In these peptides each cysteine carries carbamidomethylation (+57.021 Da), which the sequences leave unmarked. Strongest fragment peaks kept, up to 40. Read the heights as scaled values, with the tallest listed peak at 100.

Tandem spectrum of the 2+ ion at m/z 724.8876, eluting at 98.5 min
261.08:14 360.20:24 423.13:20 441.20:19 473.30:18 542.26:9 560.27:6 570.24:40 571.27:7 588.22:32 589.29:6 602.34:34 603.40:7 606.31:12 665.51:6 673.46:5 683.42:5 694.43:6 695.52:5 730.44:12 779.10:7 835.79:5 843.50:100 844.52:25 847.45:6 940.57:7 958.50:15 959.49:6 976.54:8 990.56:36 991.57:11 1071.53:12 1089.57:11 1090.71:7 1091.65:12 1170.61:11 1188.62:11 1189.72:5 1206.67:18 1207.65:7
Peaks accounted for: 261.08 = y2 | 360.20 = y3 | 473.30 = y4 | 602.34 = y5 | 730.44 = y6 | 843.50 = y7 | 990.56 = y8 | 1091.65 = y9 | 1206.67 = y10 | 606.31 = b5 | 847.45 = b7 | 976.54 = b8 | 1089.57 = b9 | 1188.62 = b10 | 441.20 = b4-18 | 588.22 = b5-18 | 958.50 = b8-18 | 1071.53 = b9-18 | 1170.61 = b10-18 | 603.40 = y5 isotope | 844.52 = y7 isotope | 991.57 = y8 isotope | 1090.71 = b9 isotope | 1189.72 = b10 isotope | 1207.65 = y10 isotope
Leading candidate: ELDTFIQEIVNK - 0.99
Modifications: none
Molecular formula: C65H105N15O22
Calculated mass: 1447.7559 Da
Mass error: +3.3 ppm
Intensity explained: 77%
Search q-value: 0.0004
Species: Mesomycoplasma hyopneumoniae
Order not fixed by the main ion series: E1-L2, N11-K12

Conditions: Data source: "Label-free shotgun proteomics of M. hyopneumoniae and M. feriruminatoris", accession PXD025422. Organisms in this study: Mesomycoplasma hyopneumoniae 232 and Mycoplasma feriruminatoris. Conditions of this sample: strain: 232; material: cells; medium: Hayflick medium without glucose with 0.5% sodium pyruvate; time: 48 h growth. The protein sample was treated with trypsin for digestion. The measurements used LTQ Orbitrap Velos as the mass spectrometer and CID for fragmentation. Low-resolution MS/MS; allow 0.5 m/z on fragment masses.